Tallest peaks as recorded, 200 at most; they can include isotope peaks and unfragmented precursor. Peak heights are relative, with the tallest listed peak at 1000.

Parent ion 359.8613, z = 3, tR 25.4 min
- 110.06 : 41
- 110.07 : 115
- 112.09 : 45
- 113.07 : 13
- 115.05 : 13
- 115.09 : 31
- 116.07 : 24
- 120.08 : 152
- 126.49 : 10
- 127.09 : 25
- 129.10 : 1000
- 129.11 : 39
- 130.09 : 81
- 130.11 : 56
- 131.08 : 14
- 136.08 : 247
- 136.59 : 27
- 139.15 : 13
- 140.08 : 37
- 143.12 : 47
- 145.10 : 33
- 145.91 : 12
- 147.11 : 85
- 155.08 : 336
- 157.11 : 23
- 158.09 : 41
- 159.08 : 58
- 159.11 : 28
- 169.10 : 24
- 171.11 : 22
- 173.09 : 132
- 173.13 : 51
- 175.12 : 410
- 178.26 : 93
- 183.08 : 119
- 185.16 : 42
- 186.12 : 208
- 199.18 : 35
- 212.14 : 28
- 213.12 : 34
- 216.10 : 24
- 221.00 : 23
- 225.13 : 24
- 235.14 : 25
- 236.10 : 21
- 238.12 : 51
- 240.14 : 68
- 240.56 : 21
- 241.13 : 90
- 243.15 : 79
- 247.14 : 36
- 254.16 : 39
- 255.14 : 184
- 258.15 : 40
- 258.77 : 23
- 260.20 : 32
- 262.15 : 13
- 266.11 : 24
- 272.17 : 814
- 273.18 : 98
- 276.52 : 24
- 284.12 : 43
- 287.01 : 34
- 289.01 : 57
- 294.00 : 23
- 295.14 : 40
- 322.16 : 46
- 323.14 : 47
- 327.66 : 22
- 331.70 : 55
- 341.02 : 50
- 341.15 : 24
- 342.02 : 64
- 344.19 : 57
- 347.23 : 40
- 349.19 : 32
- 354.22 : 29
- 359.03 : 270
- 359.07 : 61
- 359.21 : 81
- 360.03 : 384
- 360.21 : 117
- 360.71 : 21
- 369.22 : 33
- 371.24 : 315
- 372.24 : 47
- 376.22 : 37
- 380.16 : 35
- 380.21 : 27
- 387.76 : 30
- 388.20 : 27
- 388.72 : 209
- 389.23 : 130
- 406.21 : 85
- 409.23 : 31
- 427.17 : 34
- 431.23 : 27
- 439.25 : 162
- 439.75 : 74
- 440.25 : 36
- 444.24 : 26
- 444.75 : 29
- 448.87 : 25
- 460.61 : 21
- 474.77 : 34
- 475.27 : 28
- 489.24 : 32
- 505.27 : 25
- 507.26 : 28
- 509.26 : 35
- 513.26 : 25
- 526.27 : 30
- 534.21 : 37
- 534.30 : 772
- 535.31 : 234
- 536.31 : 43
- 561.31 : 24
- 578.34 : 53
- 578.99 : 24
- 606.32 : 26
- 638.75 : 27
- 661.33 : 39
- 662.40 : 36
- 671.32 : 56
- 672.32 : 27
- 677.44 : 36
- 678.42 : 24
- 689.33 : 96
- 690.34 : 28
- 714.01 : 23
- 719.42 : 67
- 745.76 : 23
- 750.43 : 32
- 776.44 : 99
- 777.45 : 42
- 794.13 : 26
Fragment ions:
| m/z | ion |
|---|---|
| 272.17 | y2 |
| 534.30 | y4 |
| 175.12 | y1 |
| 371.24 | y3 |
| 136.08 | imm(Y) |
| 535.31 | y4+i |
| 388.72 | y7(2+) |
| 186.12 | y3(2+) |
| 255.14 | y2-NH3 |
| 439.25 | y8(2+) |
| 173.09 | a2 |
| 389.23 | y7(2+)+i |
| 183.08 | b2-H2O |
| 776.44 | y7 |
| 273.18 | y2+i |
| 689.33 | b7-H2O |
| 406.21 | internal-GGKY |
| 243.15 | internal-GGK |
| 439.75 | y8(2+)+i |
| 719.42 | y6 |
| 159.08 | internal-TG |
| 344.19 | internal-TGGK |
| 331.70 | y5(2+) |
| 112.09 | imm(R-NH3) |
| 284.12 | b3-H2O |
| 536.31 | y4+2i |
| 777.45 | y7+i |
| 158.09 | y1-NH3 |
| 254.16 | y2-H2O |
| 129.11 | imm(R) |
| 440.25 | y8(2+)+2i |
| 662.40 | y5 |
| 474.77 | y9(2+) |
| 526.27 | b6-H2O |
| 354.22 | y3-NH3 |
| 690.34 | b7-H2O+i |
| 475.27 | y9(2+)+i |
| 136.59 | y2(2+) |
| 380.21 | y7-NH3(2+) |
| 216.10 | internal-TGG |
| 341.15 | b4-H2O |
| 157.11 | y1-H2O |
| 131.08 | internal-TG-CO |
| 115.05 | internal-GG |
Possible identities:
1. EATGGKYVPR | confident
Modifications: none
Formula: C47H76N14O15
Theoretical neutral mass: 1076.5615 Da
Explained intensity: 50%
Backbone bonds with an ion: 9 of 9

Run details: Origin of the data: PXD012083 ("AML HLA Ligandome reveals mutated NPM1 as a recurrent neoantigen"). The sample was obtained from Homo sapiens. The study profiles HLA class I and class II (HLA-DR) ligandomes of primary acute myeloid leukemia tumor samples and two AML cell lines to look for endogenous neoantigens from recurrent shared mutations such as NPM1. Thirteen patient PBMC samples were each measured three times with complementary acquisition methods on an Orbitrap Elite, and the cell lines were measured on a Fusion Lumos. Conditions of this sample: clinical group: acute myeloid leukemia; extract: HLA-bound peptides (immunoprecipitation). Enzyme: none (no digestion step). Which fragmentation method? HCD.